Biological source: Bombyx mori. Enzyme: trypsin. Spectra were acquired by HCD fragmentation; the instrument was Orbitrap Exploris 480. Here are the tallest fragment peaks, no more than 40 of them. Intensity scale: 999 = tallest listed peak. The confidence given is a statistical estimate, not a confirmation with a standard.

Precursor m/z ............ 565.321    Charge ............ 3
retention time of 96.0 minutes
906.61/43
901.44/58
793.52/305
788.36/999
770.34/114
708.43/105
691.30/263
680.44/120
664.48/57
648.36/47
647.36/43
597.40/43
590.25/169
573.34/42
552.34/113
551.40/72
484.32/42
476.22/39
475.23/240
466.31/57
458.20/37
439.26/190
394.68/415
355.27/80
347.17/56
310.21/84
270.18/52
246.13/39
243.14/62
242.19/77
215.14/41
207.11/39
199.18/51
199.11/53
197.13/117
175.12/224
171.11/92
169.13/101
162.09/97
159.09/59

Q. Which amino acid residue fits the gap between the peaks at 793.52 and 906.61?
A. The residue matching the gap of 113.09 is leucine or isoleucine (L/I), residue mass 113.08.

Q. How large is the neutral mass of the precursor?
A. M = (m/z − 1.00728) × 3 = 1692.941 Da.

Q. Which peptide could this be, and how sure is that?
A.
* LKIPVLEIPTDQGDR: very high, 99%

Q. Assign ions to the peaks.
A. y7+ = 788.36, y7++ = 394.68, b7+ = 793.52, y6+ = 691.30, y4+ = 475.23, y1+ = 175.12, PVLE internal = 439.26, y5+ = 590.25, PV internal = 197.13, y7-H2O+ = 770.34, b3-H2O++ = 169.13, PT-CO internal = 171.11, IPV internal = 310.21, b3+ = 355.27, b2+ = 242.19, b5+ = 551.40, LE internal = 243.14, y8+ = 901.44, b6+ = 664.48, y3+ = 347.17, PT internal = 199.11, b8+ = 906.61, LE-CO internal = 215.14, y4-NH3+ = 458.20

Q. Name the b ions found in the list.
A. b2, b3, b5, b6, b7 and b8.

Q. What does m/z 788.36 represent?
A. m/z 788.36 corresponds to y7+, i.e. the last 7 residues (PTDQGDR), charge 1+.

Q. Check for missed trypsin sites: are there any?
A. The count is 1, after K2.

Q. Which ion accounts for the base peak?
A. m/z 788.36: y7+, the last 7 residues (PTDQGDR), charge 1+.